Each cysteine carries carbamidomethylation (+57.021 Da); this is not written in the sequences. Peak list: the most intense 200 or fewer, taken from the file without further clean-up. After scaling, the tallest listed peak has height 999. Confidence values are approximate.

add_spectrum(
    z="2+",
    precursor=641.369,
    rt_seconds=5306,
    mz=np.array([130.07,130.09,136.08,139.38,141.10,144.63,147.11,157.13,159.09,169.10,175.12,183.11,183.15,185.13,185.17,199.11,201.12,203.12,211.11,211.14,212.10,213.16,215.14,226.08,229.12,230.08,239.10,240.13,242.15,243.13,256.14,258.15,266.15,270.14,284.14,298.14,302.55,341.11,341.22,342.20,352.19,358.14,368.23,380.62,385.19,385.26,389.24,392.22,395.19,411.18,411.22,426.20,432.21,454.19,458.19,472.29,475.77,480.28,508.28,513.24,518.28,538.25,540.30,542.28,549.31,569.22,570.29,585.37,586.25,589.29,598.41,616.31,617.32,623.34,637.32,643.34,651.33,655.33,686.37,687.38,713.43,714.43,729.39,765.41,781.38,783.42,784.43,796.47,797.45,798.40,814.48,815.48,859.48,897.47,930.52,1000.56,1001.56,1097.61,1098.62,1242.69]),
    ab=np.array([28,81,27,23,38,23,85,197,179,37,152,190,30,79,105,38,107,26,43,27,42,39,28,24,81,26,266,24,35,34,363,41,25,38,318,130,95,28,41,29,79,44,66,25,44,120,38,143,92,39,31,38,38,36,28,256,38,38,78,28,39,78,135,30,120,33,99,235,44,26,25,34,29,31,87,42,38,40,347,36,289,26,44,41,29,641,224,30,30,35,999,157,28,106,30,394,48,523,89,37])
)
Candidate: AIPWTQLSPIR
Estimated confidence: high
Modified residues: none | Monoisotopic mass: 1280.7241 Da | Explained intensity: 53% | Backbone bonds with an ion: 8 of 10 | From protein: Acetyl-coenzyme A synthetase (KK1_023998, A0A151TKT2) | Residues: 367-377 | Taxon: Cajanus cajan | Order not fixed by the main ion series: A1-I2, P9-I10
Ion assignments: 157.13 is a2 | 159.09 is W immonium | 175.12 is y1 | 183.11 is internal LS-H2O | 183.15 is internal IP-CO | 185.13 is b2 | 201.12 is internal LS | 211.14 is internal IP | 242.15 is internal QL | 256.14 is internal PW-CO | 284.14 is internal PW | 368.23 is y3-NH3 | 385.19 is internal PWT | 385.26 is y3 | 472.29 is y4 | 513.24 is internal PWTQ | 540.30 is y9-H2O^2 | 549.31 is y9^2 | 585.37 is y5 | 713.43 is y6 | 714.43 is y6+i | 796.47 is y7-H2O | 797.45 is y7-NH3 | 814.48 is y7 | 815.48 is y7+i | 1000.56 is y8 | 1001.56 is y8+i | 1097.61 is y9 | 1098.62 is y9+i
Probably co-isolated: VLQNDIDLLNPPAELEK (3+), giving 147.11 is y1 | 213.16 is b2 | 341.22 is b3 | 389.24 is y3 | 518.28 is y4 | 570.29 is b5 | 686.37 is y6 | 783.42 is y7 | 798.40 is b7 | 897.47 is y8

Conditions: The sample was taken from Cajanus cajan. Sample conditions: material: leaf. Digestion of the proteins employed trypsin. Source instrument: Q Exactive HF.